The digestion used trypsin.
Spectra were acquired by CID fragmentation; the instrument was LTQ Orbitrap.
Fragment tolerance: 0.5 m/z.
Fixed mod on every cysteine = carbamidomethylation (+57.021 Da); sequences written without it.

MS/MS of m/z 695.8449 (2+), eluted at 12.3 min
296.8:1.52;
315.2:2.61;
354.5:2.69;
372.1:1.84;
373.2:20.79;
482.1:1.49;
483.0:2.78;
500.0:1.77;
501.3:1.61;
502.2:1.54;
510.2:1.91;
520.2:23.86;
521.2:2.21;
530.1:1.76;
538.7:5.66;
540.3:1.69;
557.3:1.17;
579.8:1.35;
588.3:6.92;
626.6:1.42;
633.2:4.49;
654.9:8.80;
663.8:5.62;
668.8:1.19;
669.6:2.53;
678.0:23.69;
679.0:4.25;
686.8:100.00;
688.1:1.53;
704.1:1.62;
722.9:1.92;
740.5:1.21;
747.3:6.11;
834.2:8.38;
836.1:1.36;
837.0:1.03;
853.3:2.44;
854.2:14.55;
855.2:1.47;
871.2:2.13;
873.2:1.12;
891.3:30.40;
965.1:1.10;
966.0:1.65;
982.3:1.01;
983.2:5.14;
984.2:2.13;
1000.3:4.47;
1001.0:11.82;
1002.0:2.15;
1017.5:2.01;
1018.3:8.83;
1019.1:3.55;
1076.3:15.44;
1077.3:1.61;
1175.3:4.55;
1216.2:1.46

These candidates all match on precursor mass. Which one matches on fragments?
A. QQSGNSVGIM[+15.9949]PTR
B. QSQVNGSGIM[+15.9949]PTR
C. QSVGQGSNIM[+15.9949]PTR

The answer is QSVGQGSNIM[+15.9949]PTR, option C.

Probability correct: 99%
Fragment assignments: 315.2 b3+, 373.2 y3+, 483.0 b5-NH3+, 520.2 y4+, 521.2 y4+ M+1, 538.7 y10++, 588.3 y11++, 633.2 y5+, 686.8 precursor-H2O++, 747.3 y6+, 834.2 y7+, 853.3 b9-H2O+, 854.2 b9-NH3+, 855.2 b9-NH3+ M+1, 871.2 b9+, 891.3 y8+, 1000.3 b10-H2O+, 1018.3 b10+, 1019.1 b10+ M+1, 1076.3 y10+, 1077.3 y10+ M+1, 1175.3 y11+